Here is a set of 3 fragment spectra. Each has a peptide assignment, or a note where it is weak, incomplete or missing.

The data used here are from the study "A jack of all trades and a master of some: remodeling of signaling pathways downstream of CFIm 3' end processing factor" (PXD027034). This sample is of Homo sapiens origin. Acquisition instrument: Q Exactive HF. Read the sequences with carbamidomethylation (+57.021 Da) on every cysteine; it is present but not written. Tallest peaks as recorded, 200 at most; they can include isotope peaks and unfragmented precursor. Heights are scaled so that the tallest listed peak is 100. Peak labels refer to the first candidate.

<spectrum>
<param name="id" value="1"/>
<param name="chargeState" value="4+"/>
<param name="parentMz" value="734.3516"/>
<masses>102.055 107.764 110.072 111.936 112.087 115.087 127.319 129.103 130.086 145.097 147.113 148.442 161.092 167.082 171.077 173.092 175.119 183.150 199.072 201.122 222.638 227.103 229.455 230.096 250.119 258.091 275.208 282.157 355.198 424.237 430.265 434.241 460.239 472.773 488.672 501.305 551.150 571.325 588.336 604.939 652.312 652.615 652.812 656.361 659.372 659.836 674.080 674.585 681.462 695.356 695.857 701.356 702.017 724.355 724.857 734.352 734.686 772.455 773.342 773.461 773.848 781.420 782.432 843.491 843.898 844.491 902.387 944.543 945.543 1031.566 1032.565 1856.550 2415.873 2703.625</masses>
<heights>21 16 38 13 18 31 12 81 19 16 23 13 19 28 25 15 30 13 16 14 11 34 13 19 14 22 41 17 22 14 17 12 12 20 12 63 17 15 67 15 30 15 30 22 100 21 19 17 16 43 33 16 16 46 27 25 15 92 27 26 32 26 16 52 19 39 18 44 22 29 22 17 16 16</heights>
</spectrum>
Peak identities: none made
Peptide call: none found
Precursor neutral mass: 2933.377 Da

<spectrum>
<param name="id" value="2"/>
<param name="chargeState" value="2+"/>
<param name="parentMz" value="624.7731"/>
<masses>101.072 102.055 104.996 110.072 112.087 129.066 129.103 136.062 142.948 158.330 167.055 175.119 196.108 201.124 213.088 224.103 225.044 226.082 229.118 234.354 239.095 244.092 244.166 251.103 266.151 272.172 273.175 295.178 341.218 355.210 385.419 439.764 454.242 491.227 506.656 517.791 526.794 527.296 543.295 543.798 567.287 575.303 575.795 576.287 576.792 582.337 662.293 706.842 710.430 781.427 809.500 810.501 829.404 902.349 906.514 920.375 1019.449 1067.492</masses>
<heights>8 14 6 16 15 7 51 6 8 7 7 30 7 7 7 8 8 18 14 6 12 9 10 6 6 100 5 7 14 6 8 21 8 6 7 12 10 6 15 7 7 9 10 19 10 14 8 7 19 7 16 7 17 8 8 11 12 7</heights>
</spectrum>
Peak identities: y1 = 175.119 | y2 = 272.172 | y7++ = 454.242 | y3-H3PO4 = 355.210 | y5-H3PO4 = 582.337 | y5-H2O = 662.293 | y6-H3PO4 = 710.430 | y7-H3PO4 = 809.500 | b3-H3PO4 = 244.092 | prec-H3PO4++ = 575.795 | imm(R-NH3) = 112.087 | y2 13C = 273.175 | y7-H3PO4 13C = 810.501
Peptide call: SSS[Phospho]VKNIT[Phospho]PR [40%]; S[Phospho]SSVKNIT[Phospho]PR [40%]; SS[Phospho]SVKNIT[Phospho]PR [15%]
Precursor neutral mass: 1247.532 Da

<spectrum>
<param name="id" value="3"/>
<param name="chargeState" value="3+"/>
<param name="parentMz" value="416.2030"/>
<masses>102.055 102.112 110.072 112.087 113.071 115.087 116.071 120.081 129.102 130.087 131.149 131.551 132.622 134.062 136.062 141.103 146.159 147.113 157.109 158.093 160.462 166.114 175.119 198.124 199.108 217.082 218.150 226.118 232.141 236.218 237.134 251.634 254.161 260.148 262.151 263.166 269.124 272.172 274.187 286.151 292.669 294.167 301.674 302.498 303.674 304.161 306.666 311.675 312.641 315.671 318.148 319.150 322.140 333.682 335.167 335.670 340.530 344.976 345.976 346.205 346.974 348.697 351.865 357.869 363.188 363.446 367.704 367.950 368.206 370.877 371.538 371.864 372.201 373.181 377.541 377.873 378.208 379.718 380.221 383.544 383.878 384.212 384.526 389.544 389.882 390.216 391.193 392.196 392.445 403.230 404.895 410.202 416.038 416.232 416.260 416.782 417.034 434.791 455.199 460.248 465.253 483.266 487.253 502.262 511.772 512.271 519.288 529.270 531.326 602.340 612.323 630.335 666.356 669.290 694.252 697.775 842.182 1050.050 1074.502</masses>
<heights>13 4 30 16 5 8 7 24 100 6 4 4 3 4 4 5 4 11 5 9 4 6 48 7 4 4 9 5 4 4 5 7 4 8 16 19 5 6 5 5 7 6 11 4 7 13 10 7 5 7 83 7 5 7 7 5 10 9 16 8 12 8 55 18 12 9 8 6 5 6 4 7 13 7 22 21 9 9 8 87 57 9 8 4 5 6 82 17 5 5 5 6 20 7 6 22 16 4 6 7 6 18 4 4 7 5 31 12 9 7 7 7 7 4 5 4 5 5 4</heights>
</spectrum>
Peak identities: none made
Peptide call: no reliable match
Precursor neutral mass: 1245.587 Da